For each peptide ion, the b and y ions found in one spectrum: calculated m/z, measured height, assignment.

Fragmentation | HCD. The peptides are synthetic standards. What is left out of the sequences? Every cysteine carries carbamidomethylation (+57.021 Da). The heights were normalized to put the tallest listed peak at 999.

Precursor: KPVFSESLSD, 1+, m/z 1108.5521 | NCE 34
221.077 79 y2
226.155 314 b2
325.223 745 b3
421.193 49 y4
472.292 999 b4
550.235 42 y5
559.324 433 b5
637.268 30 y6
688.366 627 b6
775.398 519 b7
784.336 78 y7
888.483 637 b8
975.515 328 b9
980.457 142 y9

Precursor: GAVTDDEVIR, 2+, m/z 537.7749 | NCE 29
129.066 62 b2
175.119 77 y1
228.134 141 b3
288.203 41 y2
329.182 62 b4
387.271 53 y3
424.211 38 y7^2
444.209 5 b5
473.746 39 y8^2
516.314 104 y4
559.236 2 b6
631.341 208 y5
688.278 4 b7
746.368 442 y6
787.347 3 b8
847.416 999 y7
946.484 106 y8

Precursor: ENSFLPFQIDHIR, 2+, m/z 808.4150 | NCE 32
175.119 31 y1
244.093 58 b2
288.203 19 y2
331.125 109 b3
391.219 3 y6^2
425.262 170 y3
464.754 19 y7^2
478.193 43 b4
513.280 118 y8^2
540.289 52 y4
569.822 36 y9^2
591.277 16 b5
643.356 3 y10^2
653.373 51 y5
686.872 4 y11^2
781.432 62 y6
928.500 54 y7
1025.553 999 y8
1138.637 118 y9
1285.705 34 y10
1328.627 3 b11
1372.737 27 y11

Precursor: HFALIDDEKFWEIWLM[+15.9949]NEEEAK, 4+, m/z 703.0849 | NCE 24
147.113 67 y1
218.150 107 y2
285.135 79 b2
347.193 33 y3
356.172 53 b3
433.682 126 y7^2
469.256 129 b4
476.235 78 y4
490.224 263 y8^2
582.340 139 b5
583.263 304 y9^2
605.278 81 y5
608.803 37 b10^2
610.966 90 b14^3
639.805 34 y10^2
648.661 34 b15^3
697.367 108 b6
701.843 122 b11^2
719.321 373 y6
766.364 468 b12^2
778.701 28 b18^3
812.394 48 b7
822.906 999 b13^2
866.356 668 y7
915.946 388 b14^2
941.436 109 b8
972.488 80 b15^2
979.440 376 y8
1046.006 27 b16^2
1165.519 139 y9

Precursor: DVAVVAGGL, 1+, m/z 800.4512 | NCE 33
132.102 34 y1
189.123 40 y2
215.103 214 b2
246.145 80 y3
286.140 999 b3
317.182 45 y4
385.208 595 b4
416.250 48 y5
484.277 77 b5
555.314 14 b6
612.335 13 b7
669.357 9 b8